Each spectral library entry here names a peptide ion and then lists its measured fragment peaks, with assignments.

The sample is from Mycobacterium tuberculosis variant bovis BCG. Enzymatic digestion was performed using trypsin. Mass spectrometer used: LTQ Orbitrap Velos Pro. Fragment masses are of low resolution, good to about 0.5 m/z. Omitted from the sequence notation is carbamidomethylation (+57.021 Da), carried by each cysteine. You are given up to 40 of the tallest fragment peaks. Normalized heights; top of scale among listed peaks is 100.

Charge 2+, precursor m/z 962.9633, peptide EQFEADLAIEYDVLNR
402.20 12 y3
501.35 11 y4
616.38 19 y5
643.28 7
702.29 18 b6-H2O
772.32 8
779.40 43 y6
780.41 12 y6 isotope
815.40 26 b7-H2O
816.35 7
833.29 13 b7
834.32 7
886.39 32 b8-H2O
887.40 15
904.39 31 b8
905.41 11 b8 isotope
908.44 100 y7
909.45 42 y7 isotope
910.46 6
945.66 6
999.41 15 b9-H2O
1000.44 10
1017.43 27 b9
1018.48 14 b9 isotope
1021.53 75 y8
1022.53 32 y8 isotope
1092.57 55 y9
1093.58 29 y9 isotope
1122.79 6
1146.44 14 b10
1147.54 8 b10 isotope
1187.72 7 y10-H2O
1205.67 15 y10
1206.64 9 y10 isotope
1309.54 8 b11
1320.68 19 y11
1321.67 13 y11 isotope
1391.70 13 y12
1392.81 8 y12 isotope
1523.44 8
Certainty: 99%

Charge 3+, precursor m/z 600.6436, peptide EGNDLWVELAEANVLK
260.23 12 y2
342.16 17 y3-NH3
398.14 19 b4-H2O
429.22 13 y8²⁺
472.23 17 b8²⁺
473.32 38 y4
511.09 22
528.92 54 b9²⁺
543.47 25 y10²⁺
544.36 43 y5
555.32 19 b10-H2O²⁺
564.31 57 b10²⁺
582.25 33
583.21 43
585.40 13
588.12 13
589.04 30
591.02 17
628.71 14 b11²⁺
636.44 32 y11²⁺
642.50 11
664.24 15 b12²⁺
673.36 100 y6
674.44 17 y6 isotope
697.23 21 b6-H2O
715.27 26 b6
728.40 11
744.41 79 y7
745.50 20 y7 isotope
771.01 75 b14²⁺
814.37 14 b7
818.64 13
827.60 64 b15²⁺
857.49 18 y8
925.53 13
926.50 10
943.42 47 b8
944.40 15 b8 isotope
986.53 14 y9
1056.40 17 b9
Certainty: 99%

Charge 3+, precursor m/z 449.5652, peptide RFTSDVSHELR
277.69 32 y4²⁺
288.14 24 y2
312.26 9 y5-H2O²⁺
321.20 27 y5²⁺
361.78 10 y6-H2O²⁺
370.80 53 y6²⁺
386.28 13
397.29 7 b7²⁺
400.61 9
401.45 13
417.26 36 y3
418.31 7 y3 isotope
421.99 10
431.12 9
432.18 7
433.29 7
437.53 9
439.98 12
440.86 6
443.73 7
456.80 5 b8-H2O²⁺
530.32 29 b9²⁺
531.28 6
554.30 38 y4
555.31 8 y4 isotope
566.42 6
596.05 5 y10²⁺
601.52 21
602.40 10
607.27 100 b5
608.25 25 b5 isotope
609.22 5
623.32 6 y5-H2O
641.34 29 y5
642.37 8 y5 isotope
706.30 27 b6
707.35 9 b6 isotope
775.38 5 b7-H2O
793.38 13 b7
794.43 5 b7 isotope
Certainty: 99%

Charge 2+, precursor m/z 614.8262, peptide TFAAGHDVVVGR
221.10 20 a2
232.14 8 y2
249.11 14 b2
320.16 15 b3
331.29 11 y3
391.29 13 b4 or y7²⁺
402.14 6
419.87 10 y8²⁺
430.27 25 y4 or b5-H2O
455.41 28 y9²⁺
481.70 5 y10-H2O²⁺
490.92 100 y10²⁺
529.36 22 y5
557.31 8 a6
564.26 11 y11²⁺
564.88 5
585.28 12 b6
586.36 5 b6 isotope
592.64 28
593.28 16
596.33 24
597.38 21
598.36 7
605.12 12
605.96 39 precursor-H2O²⁺
644.42 40 y6
645.42 9 y6 isotope
700.32 12 b7
781.48 37 y7
782.44 13 y7 isotope
799.35 9 b8
838.48 59 y8
839.47 21 y8 isotope
898.45 10 b9
909.51 32 y9
910.49 13 y9 isotope
980.55 30 y10
981.54 14 y10 isotope
997.54 8 b10
998.53 6 b10 isotope
Certainty: 99%

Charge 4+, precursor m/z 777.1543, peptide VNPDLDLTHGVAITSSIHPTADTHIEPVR
426.49 5
613.35 2
618.57 3
678.16 1
686.74 1
687.60 1
719.79 2
724.22 52 b14²⁺
725.05 2
746.79 2
748.32 1
752.30 2
752.95 6
755.43 3
758.63 1
818.48 2
829.60 2
830.61 3 y15²⁺
832.44 2
856.63 3 y24³⁺
857.40 2
881.24 3 y16²⁺
894.51 3
932.84 1
936.31 1
937.42 2
959.27 3
959.91 2
965.20 100 y27³⁺
965.92 20
973.21 2
1003.22 2
1006.79 4
1021.70 4
1022.79 1
1051.40 1
1120.38 1
1128.05 3 b22²⁺
1128.83 4
1235.73 1
Certainty: 99%

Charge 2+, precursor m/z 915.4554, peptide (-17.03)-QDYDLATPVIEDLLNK
505.32 13 b4
618.36 14 b5
689.33 32 b6
728.79 12
731.50 10 y6
772.52 20
783.46 13
788.75 17
790.23 48 b7
798.50 18
802.50 24 y14²⁺
805.14 16
808.82 15
809.82 19
820.05 12
844.44 10 y7
846.49 17
860.01 21 y15²⁺
884.59 16
885.93 16
887.51 21 b8
888.51 17
894.01 17
896.68 24
897.69 100
898.69 11
900.54 15
902.93 16
968.53 10 b9-H2O
1040.71 91 y9
1041.63 14 y9 isotope
1099.57 11 b10
1108.57 10
1141.75 42 y10
1175.42 15
1182.66 10
1183.87 10
1194.85 11
1212.79 20 y11
1313.95 10
Certainty: 90%